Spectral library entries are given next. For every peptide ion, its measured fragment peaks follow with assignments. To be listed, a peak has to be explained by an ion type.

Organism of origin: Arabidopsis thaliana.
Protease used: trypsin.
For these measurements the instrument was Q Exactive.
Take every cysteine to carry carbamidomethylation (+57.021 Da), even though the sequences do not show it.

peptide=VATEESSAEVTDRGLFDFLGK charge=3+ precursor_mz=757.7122
(159.113, 4441) = y3 2+
(171.113, 6997) = b2
(173.092, 1273) = AT internal
(186.124, 1339) = y2-H2O
(187.107, 2349) = y2-NH3
(203.103, 6553) = TE-CO internal
(204.134, 7178) = y2
(213.087, 1544) = TE-H2O internal
(217.081, 1910) = ES internal
(231.098, 4724) = TE internal
(254.149, 1425) = b3-H2O
(272.161, 1899) = b3
(317.218, 3132) = y3
(360.141, 1271) = TEE internal
(401.206, 1416) = b4
(464.287, 4646) = y4
(579.314, 1290) = y5
(684.371, 2629) = y12 2+
(726.385, 1420) = y6
(748.895, 2073) = y13 2+
(752.040, 1298) = prec-NH3 3+
(784.408, 2935) = y14 2+
(827.928, 4470) = y15 2+
(871.441, 8491) = y16 2+
(926.958, 2235) = y17-H2O 2+
(935.963, 10000) = y17 2+
(991.485, 1469) = y18-H2O 2+
(1000.486, 4417) = y18 2+
(1051.010, 5269) = y19 2+
(1077.512, 1220) = y20-H2O 2+
(1086.522, 3005) = y20 2+
(1268.663, 2089) = y11
Confidence: 99%

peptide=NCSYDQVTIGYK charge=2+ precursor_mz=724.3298
(129.102, 1365) = y1-H2O
(130.086, 1047) = y1-NH3
(133.043, 1649) = immonium C(cam)
(136.076, 2416) = immonium Y
(147.113, 2963) = y1
(220.075, 781) = CS-CO internal
(223.107, 673) = SY-CO internal
(230.059, 782) = CS-H2O internal
(244.093, 733) = DQ internal
(247.086, 2450) = a2
(248.068, 817) = CS internal
(251.102, 439) = SY internal
(258.054, 2553) = b2-NH3
(275.081, 10000) = b2
(310.176, 1480) = y2
(344.102, 2333) = b3-H2O
(345.088, 546) = b3-NH3
(362.112, 1649) = b3
(367.197, 8131) = y3
(407.158, 661) = YDQ internal
(444.208, 502) = DQVT internal
(480.281, 3722) = y4
(494.187, 430) = SYDQ internal
(507.165, 447) = b4-H2O
(581.329, 7550) = y5
(680.398, 3075) = y6
(791.431, 1518) = y7-NH3
(808.458, 3410) = y7
(906.462, 630) = y8-NH3
(923.483, 6949) = y8
(1086.545, 5712) = y9
(1173.580, 8762) = y10
Confidence: 99%